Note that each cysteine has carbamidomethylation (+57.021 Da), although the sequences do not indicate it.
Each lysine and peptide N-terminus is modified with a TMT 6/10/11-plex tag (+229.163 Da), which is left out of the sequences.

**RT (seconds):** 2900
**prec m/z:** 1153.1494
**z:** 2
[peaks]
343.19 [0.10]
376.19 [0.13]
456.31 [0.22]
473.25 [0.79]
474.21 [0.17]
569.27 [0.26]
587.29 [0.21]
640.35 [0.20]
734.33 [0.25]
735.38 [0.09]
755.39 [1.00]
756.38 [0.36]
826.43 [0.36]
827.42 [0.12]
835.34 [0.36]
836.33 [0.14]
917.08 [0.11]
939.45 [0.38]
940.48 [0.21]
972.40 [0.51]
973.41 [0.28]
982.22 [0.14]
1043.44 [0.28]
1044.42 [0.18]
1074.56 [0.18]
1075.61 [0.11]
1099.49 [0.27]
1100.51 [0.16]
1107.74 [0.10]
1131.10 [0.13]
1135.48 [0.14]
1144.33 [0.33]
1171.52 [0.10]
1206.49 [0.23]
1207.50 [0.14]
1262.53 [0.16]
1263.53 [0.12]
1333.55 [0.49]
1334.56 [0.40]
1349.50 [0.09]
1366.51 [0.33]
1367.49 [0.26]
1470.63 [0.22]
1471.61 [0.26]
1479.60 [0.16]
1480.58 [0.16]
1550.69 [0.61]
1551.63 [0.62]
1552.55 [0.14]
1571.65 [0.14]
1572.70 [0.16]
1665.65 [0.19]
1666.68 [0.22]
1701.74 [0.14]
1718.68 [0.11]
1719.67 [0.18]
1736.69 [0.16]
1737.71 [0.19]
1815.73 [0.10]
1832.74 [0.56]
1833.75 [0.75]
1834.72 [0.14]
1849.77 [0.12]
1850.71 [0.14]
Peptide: LILADALCYAHTFNPK (confidence 99%)
Chemical formula: C101[13C]8H171N23[15N]2O27S
Theoretical neutral mass: 2304.2706 Da
Error: +5.9 ppm
Matched intensity: 89%
Protein's organism: Homo sapiens
Observed mass: 2304.284 Da
Ion assignments: 376.19 = y1; 473.25 = y2; 587.29 = y3; 734.33 = y4; 835.34 = y5; 972.40 = y6; 1043.44 = y7; 1206.49 = y8; 1366.51 = y9; 1479.60 = y10; 1550.69 = y11; 1665.65 = y12; 1736.69 = y13; 1849.77 = y14; 343.19 = b1; 456.31 = b2; 569.27 = b3; 640.35 = b4; 755.39 = b5; 826.43 = b6; 939.45 = b7; 1099.49 = b8; 1262.53 = b9; 1333.55 = b10; 1470.63 = b11; 1571.65 = b12; 1832.74 = b14; 1349.50 = y9-NH3; 1719.67 = y13-NH3; 1815.73 = b14-NH3; 1718.68 = b13 or y13-H2O; 1144.33 = precursor-H2O++; 474.21 = y2 iso1; 735.38 = y4 iso1; 756.38 = b5 iso1; 827.42 = b6 iso1; 836.33 = y5 iso1; 940.48 = b7 iso1; 973.41 = y6 iso1; 1044.42 = y7 iso1; 1100.51 = b8 iso1; 1207.50 = y8 iso1; 1263.53 = b9 iso1; 1334.56 = b10 iso1; 1367.49 = y9 iso1; 1480.58 = y10 iso1; 1551.63 = y11 iso1; 1572.70 = b12 iso1; 1666.68 = y12 iso1; 1737.71 = y13 iso1; 1833.75 = b14 iso1; 1850.71 = y14 iso1

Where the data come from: Material from Homo sapiens was analysed. Urea lysis, in-solution tryptic digestion, SepPAK cleanup, TMT10plex labelling, trimodal mixed-mode fractionation into 32 fractions; DDA multi-notch MS3 on Orbitrap Fusion Lumos, 1 h gradient per fraction. Experimental condition: material: cultured cells (cell lysate); medium: RPMI with 10% FBS. Proteolytic enzyme: trypsin. Which instrument and fragmentation? Orbitrap Fusion Lumos and CID. Low-resolution MS/MS; allow 0.5 m/z on fragment masses.